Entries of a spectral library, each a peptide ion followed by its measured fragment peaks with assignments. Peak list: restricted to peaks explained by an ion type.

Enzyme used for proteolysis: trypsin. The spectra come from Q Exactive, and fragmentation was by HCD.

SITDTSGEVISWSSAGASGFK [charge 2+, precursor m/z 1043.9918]
147.113  14 <y1>
173.128  22 <a2>
201.123  20 <b2>
277.154  23 <y2-NH3>
318.130  10 <internal TDT>
438.236  15 <y4>
518.245  12 <b5>
566.294  20 <y6>
587.265  10 <b6-H2O>
637.329  11 <y7>
724.364  21 <y8>
773.328  17 <b8-H2O>
791.337  16 <b8>
811.394  50 <y9>
872.398  18 <b9-H2O>
890.410  20 <b9>
985.479  9 <b10-H2O>
997.474  38 <y10>
1084.506  100 <y11>
1197.588  74 <y12>
1296.659  37 <y13>
1425.696  11 <y14>
1464.708  11 <y15-H2O>
1482.720  31 <y15>
Confidence: high, 90%